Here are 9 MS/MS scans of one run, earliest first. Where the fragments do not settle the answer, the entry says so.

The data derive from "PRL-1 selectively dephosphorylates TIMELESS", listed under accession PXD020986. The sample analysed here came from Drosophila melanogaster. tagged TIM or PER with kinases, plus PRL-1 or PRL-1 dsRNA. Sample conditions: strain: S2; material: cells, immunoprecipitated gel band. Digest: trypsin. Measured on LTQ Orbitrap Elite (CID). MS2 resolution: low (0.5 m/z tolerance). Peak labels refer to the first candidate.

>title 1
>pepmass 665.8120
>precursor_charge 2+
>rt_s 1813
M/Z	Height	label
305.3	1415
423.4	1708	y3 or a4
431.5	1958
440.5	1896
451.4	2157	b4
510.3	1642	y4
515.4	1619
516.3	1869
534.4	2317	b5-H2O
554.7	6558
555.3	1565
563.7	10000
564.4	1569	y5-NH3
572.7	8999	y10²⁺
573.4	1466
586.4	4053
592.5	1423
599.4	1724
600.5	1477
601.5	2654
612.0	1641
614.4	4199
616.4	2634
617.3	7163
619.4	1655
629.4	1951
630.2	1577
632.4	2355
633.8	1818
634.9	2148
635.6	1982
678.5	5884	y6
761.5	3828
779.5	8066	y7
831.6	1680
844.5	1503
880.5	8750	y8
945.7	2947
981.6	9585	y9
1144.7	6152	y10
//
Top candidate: SVYTTTPASM[+15.9949]T[+27.9949]K
Estimated confidence: 0.50
Other possibilities: SVYTTTPAS[+27.9949]M[+15.9949]TK - 0.40

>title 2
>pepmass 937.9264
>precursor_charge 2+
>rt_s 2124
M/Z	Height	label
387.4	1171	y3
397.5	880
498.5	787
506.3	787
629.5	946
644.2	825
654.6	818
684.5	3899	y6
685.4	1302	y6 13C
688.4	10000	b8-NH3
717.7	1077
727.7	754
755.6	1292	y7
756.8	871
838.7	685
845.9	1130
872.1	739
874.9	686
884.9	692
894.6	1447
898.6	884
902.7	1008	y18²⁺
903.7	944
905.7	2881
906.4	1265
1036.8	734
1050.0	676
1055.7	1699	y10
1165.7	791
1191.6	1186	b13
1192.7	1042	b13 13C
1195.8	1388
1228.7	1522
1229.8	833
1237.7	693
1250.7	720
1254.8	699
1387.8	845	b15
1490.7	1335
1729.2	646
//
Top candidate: AYVEGGAGDGENAPVTPS[+27.9949]R
Estimated confidence: 0.35
Other possibilities: anything else - 0.65

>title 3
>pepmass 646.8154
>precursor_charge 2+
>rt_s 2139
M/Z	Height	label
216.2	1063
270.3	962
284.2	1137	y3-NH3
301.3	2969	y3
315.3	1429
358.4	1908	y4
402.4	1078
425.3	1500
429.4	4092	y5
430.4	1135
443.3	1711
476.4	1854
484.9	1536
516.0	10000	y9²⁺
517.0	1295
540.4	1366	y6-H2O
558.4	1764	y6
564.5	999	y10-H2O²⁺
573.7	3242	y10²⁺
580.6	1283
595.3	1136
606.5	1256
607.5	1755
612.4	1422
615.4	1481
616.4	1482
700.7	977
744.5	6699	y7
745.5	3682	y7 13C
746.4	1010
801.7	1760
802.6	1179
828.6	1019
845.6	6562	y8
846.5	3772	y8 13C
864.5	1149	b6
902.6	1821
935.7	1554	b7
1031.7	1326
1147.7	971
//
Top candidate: FDK[+57.0215]TWEAGPGK
Estimated confidence: 0.50
Other possibilities: [+57.0215]-FDKTWEAGPGK - 0.10; FD[+57.0215]KTWEAGPGK - 0.05; anything else - 0.35

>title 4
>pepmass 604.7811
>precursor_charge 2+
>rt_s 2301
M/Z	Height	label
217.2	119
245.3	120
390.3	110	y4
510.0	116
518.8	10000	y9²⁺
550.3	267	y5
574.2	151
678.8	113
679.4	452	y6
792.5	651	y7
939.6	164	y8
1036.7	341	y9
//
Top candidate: ATPFIEC[+57.0215]N[+0.9840]GAK
Estimated confidence: 0.95
Theoretical neutral mass: 1207.5543 Da | Order taken from the database: A1-T2, N8-K11

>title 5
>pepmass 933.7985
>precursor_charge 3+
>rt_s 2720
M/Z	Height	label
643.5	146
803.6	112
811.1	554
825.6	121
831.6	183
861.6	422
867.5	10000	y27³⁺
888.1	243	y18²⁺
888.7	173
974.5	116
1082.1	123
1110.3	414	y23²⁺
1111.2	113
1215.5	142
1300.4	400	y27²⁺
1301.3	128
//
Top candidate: SLP[+15.9949]GPIGSQGDIGPP[+15.9949]GEQGPP[+15.9949]GLP[+15.9949]GKP[+15.9949]GR
Estimated confidence: 0.30
Other possibilities: anything else - 0.70

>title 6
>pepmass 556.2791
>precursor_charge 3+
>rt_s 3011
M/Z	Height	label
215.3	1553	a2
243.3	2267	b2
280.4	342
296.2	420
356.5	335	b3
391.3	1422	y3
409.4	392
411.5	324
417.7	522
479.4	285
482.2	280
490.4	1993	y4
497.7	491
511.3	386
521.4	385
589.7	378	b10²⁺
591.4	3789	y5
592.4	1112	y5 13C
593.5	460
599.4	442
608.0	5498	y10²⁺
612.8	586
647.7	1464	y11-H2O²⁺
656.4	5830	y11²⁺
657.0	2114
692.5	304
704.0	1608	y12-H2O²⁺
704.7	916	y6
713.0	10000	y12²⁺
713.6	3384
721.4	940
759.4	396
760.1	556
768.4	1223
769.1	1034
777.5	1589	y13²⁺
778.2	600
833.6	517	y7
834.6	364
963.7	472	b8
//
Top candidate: LELPHEN[+0.9840]ELTVSER
Estimated confidence: 0.95
Theoretical neutral mass: 1665.8210 Da | Source protein: Period circadian protein (per, P07663) | Order taken from the database: H5-N7, S12-R14

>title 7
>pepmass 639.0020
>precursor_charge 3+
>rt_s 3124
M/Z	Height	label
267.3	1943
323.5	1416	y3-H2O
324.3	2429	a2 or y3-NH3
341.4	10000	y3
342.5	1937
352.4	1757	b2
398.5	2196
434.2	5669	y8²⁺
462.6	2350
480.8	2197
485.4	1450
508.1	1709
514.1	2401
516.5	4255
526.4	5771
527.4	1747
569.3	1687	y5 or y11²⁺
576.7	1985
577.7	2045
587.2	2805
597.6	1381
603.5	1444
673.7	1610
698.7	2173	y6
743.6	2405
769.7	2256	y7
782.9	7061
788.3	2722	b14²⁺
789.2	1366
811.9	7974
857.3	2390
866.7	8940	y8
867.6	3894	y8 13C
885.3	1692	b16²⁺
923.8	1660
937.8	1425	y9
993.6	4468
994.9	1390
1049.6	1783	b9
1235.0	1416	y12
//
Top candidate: [+57.0215]-FFNSKPVTAPAELDPPK
Estimated confidence: 0.65
Other possibilities: anything else - 0.35

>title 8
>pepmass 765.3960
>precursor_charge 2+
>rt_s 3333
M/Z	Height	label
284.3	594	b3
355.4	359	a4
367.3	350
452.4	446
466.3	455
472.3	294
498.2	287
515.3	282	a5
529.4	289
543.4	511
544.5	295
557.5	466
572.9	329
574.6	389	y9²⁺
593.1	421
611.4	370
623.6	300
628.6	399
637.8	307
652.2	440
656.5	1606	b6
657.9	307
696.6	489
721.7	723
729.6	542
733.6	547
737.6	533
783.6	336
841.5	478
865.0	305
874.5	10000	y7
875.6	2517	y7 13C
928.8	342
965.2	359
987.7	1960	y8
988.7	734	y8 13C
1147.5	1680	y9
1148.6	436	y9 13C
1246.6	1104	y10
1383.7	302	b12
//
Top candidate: IAVVC[+57.0215]IPSED[+57.0215]ELK
Estimated confidence: 0.15
Other possibilities: IAVVC[+57.0215]IPSEDE[+57.0215]LK - 0.15; IAVVC[+57.0215]IPSE[+57.0215]DELK - 0.10; anything else - 0.60

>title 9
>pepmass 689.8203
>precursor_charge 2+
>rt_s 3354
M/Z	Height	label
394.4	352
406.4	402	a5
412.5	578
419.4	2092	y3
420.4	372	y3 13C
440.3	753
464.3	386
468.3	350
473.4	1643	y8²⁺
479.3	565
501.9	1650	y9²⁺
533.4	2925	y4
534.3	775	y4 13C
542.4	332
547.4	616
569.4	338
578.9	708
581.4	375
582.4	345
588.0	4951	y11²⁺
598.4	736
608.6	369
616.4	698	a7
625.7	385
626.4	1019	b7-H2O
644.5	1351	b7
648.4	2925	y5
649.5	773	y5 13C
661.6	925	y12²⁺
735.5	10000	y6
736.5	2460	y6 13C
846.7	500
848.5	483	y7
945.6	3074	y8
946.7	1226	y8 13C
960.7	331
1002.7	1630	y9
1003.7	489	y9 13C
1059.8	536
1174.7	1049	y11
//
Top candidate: GFN[+0.9840]GGPISDNPFR
Estimated confidence: 0.98
Theoretical neutral mass: 1377.6313 Da | Order taken from the database: N3-G4, P11-R13